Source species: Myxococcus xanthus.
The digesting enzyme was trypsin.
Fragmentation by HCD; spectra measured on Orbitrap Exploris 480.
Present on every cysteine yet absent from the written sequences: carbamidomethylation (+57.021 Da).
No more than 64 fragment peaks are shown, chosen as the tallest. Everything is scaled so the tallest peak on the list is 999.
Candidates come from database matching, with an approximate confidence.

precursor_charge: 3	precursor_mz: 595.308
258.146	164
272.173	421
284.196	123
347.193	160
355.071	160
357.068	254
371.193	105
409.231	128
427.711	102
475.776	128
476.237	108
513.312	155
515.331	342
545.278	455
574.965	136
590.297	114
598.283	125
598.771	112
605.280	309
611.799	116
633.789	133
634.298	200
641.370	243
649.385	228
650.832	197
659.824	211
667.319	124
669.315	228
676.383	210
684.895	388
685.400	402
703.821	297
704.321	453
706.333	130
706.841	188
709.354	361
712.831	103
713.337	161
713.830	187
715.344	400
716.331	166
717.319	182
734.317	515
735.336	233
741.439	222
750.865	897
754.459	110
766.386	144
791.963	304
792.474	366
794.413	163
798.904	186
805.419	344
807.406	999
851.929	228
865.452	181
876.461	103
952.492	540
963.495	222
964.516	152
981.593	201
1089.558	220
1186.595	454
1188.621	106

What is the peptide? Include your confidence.
AVLAENPHFEQYIPR
ID confidence: almost certain, 98%

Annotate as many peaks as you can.
272.17 y2; 284.20 b3; 545.28 y8(2+); 650.83 y10(2+); 676.38 y5; 706.33 y11-H2O(2+); 706.84 y11-NH3(2+); 715.34 y11(2+); 750.87 y12(2+); 798.90 y13-NH3(2+); 805.42 y6; 807.41 y13(2+); 952.49 y7; 1089.56 y8; 1186.60 y9

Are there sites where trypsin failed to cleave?
Zero.

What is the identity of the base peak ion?
The ion y13(2+) accounts for m/z 807.406: the last 13 residues (LAENPHFEQYIPR), charge 2+.

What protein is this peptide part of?
TIGR04552 family protein (MXAN_4858, Q1D2V7), residues 270 to 284.